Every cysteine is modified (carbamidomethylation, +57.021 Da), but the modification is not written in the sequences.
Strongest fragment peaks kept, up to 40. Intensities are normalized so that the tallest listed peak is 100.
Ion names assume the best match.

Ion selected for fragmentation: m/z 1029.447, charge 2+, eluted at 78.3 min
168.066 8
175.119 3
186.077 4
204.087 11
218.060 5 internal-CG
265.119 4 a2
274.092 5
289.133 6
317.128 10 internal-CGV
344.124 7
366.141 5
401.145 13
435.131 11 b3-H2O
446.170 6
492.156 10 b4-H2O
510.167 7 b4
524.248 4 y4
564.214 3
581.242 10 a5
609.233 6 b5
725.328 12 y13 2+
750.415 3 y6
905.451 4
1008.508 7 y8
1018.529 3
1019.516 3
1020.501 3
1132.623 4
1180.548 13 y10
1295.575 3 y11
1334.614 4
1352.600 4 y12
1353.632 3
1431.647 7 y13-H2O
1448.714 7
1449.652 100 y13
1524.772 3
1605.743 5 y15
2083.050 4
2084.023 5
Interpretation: EYCGVPGDGDEELLRFSN(+0.98)
Posterior probability: 0.98
Competing matches: none found
PTMs: deamidation on N18
Chemical formula: C87H128N22O34S
Calculated monoisotopic mass: 2056.8684 Da
Explained intensity: 66%
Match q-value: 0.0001
Precursor neutral mass: 2056.879 Da

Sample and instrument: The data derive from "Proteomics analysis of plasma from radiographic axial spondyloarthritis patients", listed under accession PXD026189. Taxon: Homo sapiens. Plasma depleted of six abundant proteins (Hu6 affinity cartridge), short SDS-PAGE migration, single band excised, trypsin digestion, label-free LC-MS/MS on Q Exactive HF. Protease: trypsin. Instrument | Q Exactive HF.